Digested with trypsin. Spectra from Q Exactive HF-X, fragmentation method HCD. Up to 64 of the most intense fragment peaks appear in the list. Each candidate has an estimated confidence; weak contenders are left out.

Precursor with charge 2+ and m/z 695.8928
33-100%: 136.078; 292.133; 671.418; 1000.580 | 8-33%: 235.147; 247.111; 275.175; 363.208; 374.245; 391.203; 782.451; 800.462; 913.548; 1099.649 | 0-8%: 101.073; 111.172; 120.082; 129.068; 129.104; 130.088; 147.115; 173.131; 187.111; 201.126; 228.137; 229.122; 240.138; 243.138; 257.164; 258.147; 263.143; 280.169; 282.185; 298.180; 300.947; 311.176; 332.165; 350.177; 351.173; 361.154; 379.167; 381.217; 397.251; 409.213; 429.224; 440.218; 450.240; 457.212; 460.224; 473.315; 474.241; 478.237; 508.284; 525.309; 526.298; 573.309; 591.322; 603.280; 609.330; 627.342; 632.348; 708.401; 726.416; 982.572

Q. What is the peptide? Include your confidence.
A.
- GAYVSIEPTVVQK	almost certain, 99%

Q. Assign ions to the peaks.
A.
a2: 101.073
b2: 129.068
y1-H2O: 129.104
y1-NH3: 130.088
Imm-Y: 136.078
y1: 147.115
internal SI-CO: 173.131
internal VS: 187.111
internal SI: 201.126
internal VQ: 228.137
internal YV-CO: 235.147
internal IE: 243.138
y2-H2O: 257.164
y2-NH3: 258.147
internal YV: 263.143
y2: 275.175
internal PTV-H2O: 280.169
b3: 292.133
internal PTV: 298.180
internal YVS-H2O: 332.165
internal YVS: 350.177
a4: 363.208
y3: 374.245
b4: 391.203
internal PTVV: 397.251
a5: 450.240
b5-H2O: 460.224
y4: 473.315
b5: 478.237
internal PTVVQ: 525.309
b6-H2O: 573.309
b6: 591.322
y6: 671.418
y7-H2O: 782.451
y7: 800.462
y8: 913.548
y9-H2O: 982.572
y9: 1000.580
y10: 1099.649